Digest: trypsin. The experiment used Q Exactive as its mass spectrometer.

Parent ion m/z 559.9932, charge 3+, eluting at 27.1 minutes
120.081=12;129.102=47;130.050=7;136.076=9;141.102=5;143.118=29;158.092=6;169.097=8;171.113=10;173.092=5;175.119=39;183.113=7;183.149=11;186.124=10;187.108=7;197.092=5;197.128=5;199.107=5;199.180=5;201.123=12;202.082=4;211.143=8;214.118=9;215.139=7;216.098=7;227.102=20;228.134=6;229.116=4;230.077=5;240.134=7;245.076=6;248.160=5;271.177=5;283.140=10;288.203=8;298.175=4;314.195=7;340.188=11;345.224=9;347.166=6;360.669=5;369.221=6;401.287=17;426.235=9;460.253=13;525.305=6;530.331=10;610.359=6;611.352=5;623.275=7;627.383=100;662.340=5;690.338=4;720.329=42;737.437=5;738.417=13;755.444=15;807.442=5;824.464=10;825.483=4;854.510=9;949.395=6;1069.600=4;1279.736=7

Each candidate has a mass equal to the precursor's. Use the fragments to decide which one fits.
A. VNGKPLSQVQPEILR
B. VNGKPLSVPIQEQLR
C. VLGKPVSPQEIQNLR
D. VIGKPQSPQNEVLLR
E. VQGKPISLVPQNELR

Choice A (VNGKPLSQVQPEILR).

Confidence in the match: 99%
Peak annotations:
175.119  y1 +R
288.203  y2 +L
401.287  y3 +I
530.331  y4 +E
627.383  y5 +P
314.195  y5 2+
755.444  y6 +Q
854.510  y7 +V
1069.600  y9 +SQ
1279.736  y11 +PL
214.118  b2 +VN
824.464  b8
158.092  y1-NH3
271.177  y2-NH3
610.359  y5-NH3
737.437  y6-H2O
738.417  y6-NH3
369.221  y6-H2O 2+
197.092  b2-NH3
240.134  b5-NH3 2+
340.188  b7-NH3 2+
807.442  b8-NH3
186.124  a2
183.113  internal LS-H2O
183.149  internal PL-CO
199.107  internal PE-CO
201.123  internal LS
211.143  internal PL
216.098  internal SQ
227.102  internal PE
228.134  internal QV
298.175  internal PLS
426.235  internal PLSQ
525.305  internal PLSQV